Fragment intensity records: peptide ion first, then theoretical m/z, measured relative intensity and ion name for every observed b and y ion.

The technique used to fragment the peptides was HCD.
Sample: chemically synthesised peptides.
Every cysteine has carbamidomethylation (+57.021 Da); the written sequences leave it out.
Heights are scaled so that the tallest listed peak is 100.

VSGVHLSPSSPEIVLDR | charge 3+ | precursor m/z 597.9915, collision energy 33
MZ=175.119 rel_int=47 ann=y1
MZ=187.108 rel_int=3 ann=b2
MZ=290.146 rel_int=10 ann=y2
MZ=403.230 rel_int=46 ann=y3
MZ=421.243 rel_int=58 ann=y7²⁺
MZ=464.759 rel_int=4 ann=y8²⁺
MZ=476.248 rel_int=3 ann=b10²⁺
MZ=480.257 rel_int=19 ann=b5
MZ=502.298 rel_int=90 ann=y4
MZ=593.341 rel_int=34 ann=b6
MZ=615.382 rel_int=100 ann=y5
MZ=680.373 rel_int=51 ann=b7
MZ=725.388 rel_int=3 ann=y13²⁺
MZ=744.425 rel_int=55 ann=y6
MZ=841.478 rel_int=66 ann=y7
MZ=846.949 rel_int=4 ann=y16²⁺
MZ=864.457 rel_int=12 ann=b9
MZ=928.510 rel_int=8 ann=y8
MZ=951.489 rel_int=24 ann=b10
MZ=1015.542 rel_int=3 ann=y9
MZ=1112.595 rel_int=7 ann=y10
MZ=1177.585 rel_int=16 ann=b12
MZ=1199.627 rel_int=3 ann=y11

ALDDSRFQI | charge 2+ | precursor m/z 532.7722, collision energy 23
MZ=132.102 rel_int=5 ann=y1
MZ=185.128 rel_int=32 ann=b2
MZ=300.155 rel_int=2 ann=b3
MZ=415.182 rel_int=2 ann=b4
MZ=440.712 rel_int=7 ann=y7²⁺
MZ=467.225 rel_int=6 ann=b8²⁺
MZ=497.254 rel_int=12 ann=y8²⁺
MZ=650.362 rel_int=9 ann=y5
MZ=765.389 rel_int=4 ann=y6
MZ=880.416 rel_int=100 ann=y7
MZ=933.442 rel_int=5 ann=b8

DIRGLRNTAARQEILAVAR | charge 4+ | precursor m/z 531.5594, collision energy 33
MZ=175.119 rel_int=58 ann=y1
MZ=246.156 rel_int=9 ann=y2
MZ=265.176 rel_int=3 ann=y5²⁺
MZ=345.224 rel_int=21 ann=y3
MZ=356.217 rel_int=17 ann=b6²⁺
MZ=385.219 rel_int=7 ann=b3
MZ=408.902 rel_int=19 ann=b11³⁺
MZ=413.238 rel_int=10 ann=b7²⁺
MZ=416.262 rel_int=49 ann=y4
MZ=451.588 rel_int=3 ann=b12³⁺
MZ=494.603 rel_int=33 ann=b13³⁺
MZ=529.346 rel_int=63 ann=y5
MZ=555.325 rel_int=13 ann=b5
MZ=561.332 rel_int=7 ann=y15³⁺
MZ=563.838 rel_int=13 ann=y10²⁺
MZ=569.992 rel_int=10 ann=b15³⁺
MZ=580.339 rel_int=36 ann=y16³⁺
MZ=593.671 rel_int=36 ann=b16³⁺
MZ=599.357 rel_int=21 ann=y11²⁺
MZ=612.850 rel_int=8 ann=b11²⁺
MZ=626.694 rel_int=100 ann=b17³⁺
MZ=642.430 rel_int=21 ann=y6
MZ=649.881 rel_int=16 ann=y12²⁺
MZ=650.373 rel_int=38 ann=b18³⁺
MZ=706.902 rel_int=19 ann=y13²⁺
MZ=771.472 rel_int=5 ann=y7
MZ=890.003 rel_int=4 ann=b16²⁺
MZ=899.531 rel_int=6 ann=y8

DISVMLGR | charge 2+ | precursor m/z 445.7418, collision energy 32
MZ=175.119 rel_int=10 ann=y1
MZ=229.118 rel_int=15 ann=b2
MZ=232.140 rel_int=5 ann=y2
MZ=316.150 rel_int=4 ann=b3
MZ=345.224 rel_int=9 ann=y3
MZ=476.265 rel_int=33 ann=y4
MZ=575.333 rel_int=16 ann=y5
MZ=662.365 rel_int=100 ann=y6

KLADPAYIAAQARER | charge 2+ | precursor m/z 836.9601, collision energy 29
MZ=175.119 rel_int=3 ann=y1
MZ=428.250 rel_int=7 ann=b4
MZ=623.339 rel_int=100 ann=y11²⁺
MZ=680.852 rel_int=1 ann=y12²⁺
MZ=716.371 rel_int=2 ann=y13²⁺
MZ=730.395 rel_int=1 ann=y6
MZ=759.404 rel_int=1 ann=b7
MZ=772.913 rel_int=1 ann=y14²⁺
MZ=801.433 rel_int=1 ann=y7
MZ=872.488 rel_int=1 ann=b8
MZ=914.517 rel_int=1 ann=y8
MZ=1245.670 rel_int=5 ann=y11
MZ=1498.801 rel_int=1 ann=b14

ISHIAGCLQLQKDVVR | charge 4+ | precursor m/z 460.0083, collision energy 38
MZ=175.119 rel_int=76 ann=y1
MZ=201.123 rel_int=18 ann=b2
MZ=274.187 rel_int=23 ann=y2
MZ=290.166 rel_int=4 ann=b6²⁺
MZ=308.692 rel_int=7 ann=y5²⁺
MZ=338.182 rel_int=100 ann=b3
MZ=372.722 rel_int=3 ann=y6²⁺
MZ=373.256 rel_int=70 ann=y3
MZ=429.264 rel_int=11 ann=y7²⁺
MZ=451.266 rel_int=18 ann=b4
MZ=488.283 rel_int=76 ann=y4
MZ=493.293 rel_int=8 ann=y8²⁺
MZ=522.303 rel_int=14 ann=b5
MZ=546.303 rel_int=4 ann=y14³⁺
MZ=549.835 rel_int=11 ann=y9²⁺
MZ=579.325 rel_int=18 ann=b6
MZ=616.378 rel_int=70 ann=y5
MZ=629.850 rel_int=6 ann=y10²⁺
MZ=658.361 rel_int=12 ann=y11²⁺
MZ=693.880 rel_int=20 ann=y12²⁺
MZ=739.356 rel_int=19 ann=b7
MZ=744.436 rel_int=57 ann=y6
MZ=750.422 rel_int=8 ann=y13²⁺
MZ=852.440 rel_int=3 ann=b8
MZ=857.520 rel_int=53 ann=y7
MZ=985.579 rel_int=21 ann=y8
MZ=1098.663 rel_int=5 ann=y9

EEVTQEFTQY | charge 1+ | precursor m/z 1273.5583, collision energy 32
MZ=259.092 rel_int=100 ann=b2
MZ=310.140 rel_int=25 ann=y2
MZ=358.161 rel_int=65 ann=b3
MZ=411.187 rel_int=16 ann=y3
MZ=459.209 rel_int=35 ann=b4
MZ=587.267 rel_int=39 ann=b5
MZ=716.310 rel_int=58 ann=b6
MZ=863.378 rel_int=13 ann=b7

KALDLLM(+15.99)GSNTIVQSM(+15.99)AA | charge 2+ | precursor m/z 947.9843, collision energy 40
MZ=161.092 rel_int=22 ann=y2
MZ=200.139 rel_int=22 ann=b2
MZ=308.127 rel_int=74 ann=y3
MZ=313.223 rel_int=79 ann=b3
MZ=395.159 rel_int=40 ann=y4
MZ=428.250 rel_int=76 ann=b4
MZ=541.334 rel_int=91 ann=b5
MZ=580.803 rel_int=77 ann=b11²⁺
MZ=654.419 rel_int=100 ann=b6
MZ=801.454 rel_int=35 ann=b7
MZ=858.475 rel_int=11 ann=b8
MZ=945.507 rel_int=23 ann=b9
MZ=1059.550 rel_int=27 ann=b10
MZ=1160.598 rel_int=44 ann=b11
MZ=1273.682 rel_int=9 ann=b12

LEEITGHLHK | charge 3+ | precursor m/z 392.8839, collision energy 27
MZ=147.113 rel_int=27 ann=y1
MZ=243.134 rel_int=59 ann=b2
MZ=267.661 rel_int=3 ann=y4²⁺
MZ=284.172 rel_int=32 ann=y2
MZ=296.172 rel_int=8 ann=y5²⁺
MZ=346.696 rel_int=33 ann=y6²⁺
MZ=372.177 rel_int=11 ann=b3
MZ=397.256 rel_int=17 ann=y3
MZ=403.238 rel_int=29 ann=y7²⁺
MZ=467.759 rel_int=41 ann=y8²⁺
MZ=515.769 rel_int=1 ann=b9²⁺
MZ=532.280 rel_int=48 ann=y9²⁺
MZ=534.315 rel_int=12 ann=y4
MZ=591.336 rel_int=47 ann=y5
MZ=692.384 rel_int=100 ann=y6
MZ=780.389 rel_int=5 ann=b7
MZ=805.468 rel_int=27 ann=y7
MZ=934.510 rel_int=2 ann=y8

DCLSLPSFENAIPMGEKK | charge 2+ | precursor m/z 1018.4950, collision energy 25
MZ=147.113 rel_int=3 ann=y1
MZ=275.208 rel_int=5 ann=y2
MZ=276.065 rel_int=24 ann=b2
MZ=389.149 rel_int=20 ann=b3
MZ=461.272 rel_int=5 ann=y4
MZ=476.181 rel_int=28 ann=b4
MZ=589.265 rel_int=12 ann=b5
MZ=689.365 rel_int=100 ann=y6
MZ=724.366 rel_int=28 ann=y13²⁺
MZ=780.908 rel_int=11 ann=y14²⁺
MZ=802.449 rel_int=6 ann=y7
MZ=824.424 rel_int=9 ann=y15²⁺
MZ=873.486 rel_int=5 ann=y8
MZ=880.966 rel_int=9 ann=y16²⁺
MZ=920.418 rel_int=2 ann=b8
MZ=960.982 rel_int=14 ann=y17²⁺
MZ=987.529 rel_int=9 ann=y9
MZ=1116.572 rel_int=4 ann=y10
MZ=1234.541 rel_int=6 ann=b11
MZ=1347.625 rel_int=6 ann=b12
MZ=1447.725 rel_int=35 ann=y13

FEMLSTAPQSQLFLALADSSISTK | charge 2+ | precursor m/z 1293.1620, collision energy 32
MZ=147.113 rel_int=7 ann=y1
MZ=248.160 rel_int=6 ann=y2
MZ=277.118 rel_int=100 ann=b2
MZ=335.193 rel_int=31 ann=y3
MZ=408.159 rel_int=66 ann=b3
MZ=448.277 rel_int=10 ann=y4
MZ=521.243 rel_int=18 ann=b4
MZ=535.309 rel_int=11 ann=y5
MZ=608.275 rel_int=6 ann=b5
MZ=622.341 rel_int=35 ann=y6
MZ=709.323 rel_int=4 ann=b6
MZ=737.368 rel_int=28 ann=y7
MZ=780.360 rel_int=7 ann=b7
MZ=808.405 rel_int=51 ann=y8
MZ=903.486 rel_int=18 ann=y17²⁺
MZ=921.489 rel_int=48 ann=y9
MZ=939.004 rel_int=4 ann=y18²⁺
MZ=992.526 rel_int=55 ann=y10
MZ=1105.610 rel_int=32 ann=y11
MZ=1252.678 rel_int=36 ann=y12
MZ=1365.762 rel_int=20 ann=y13
MZ=1493.821 rel_int=7 ann=y14
MZ=1580.853 rel_int=17 ann=y15
MZ=1708.912 rel_int=4 ann=y16
MZ=1805.964 rel_int=74 ann=y17
MZ=1877.001 rel_int=12 ann=y18
MZ=1978.049 rel_int=6 ann=y19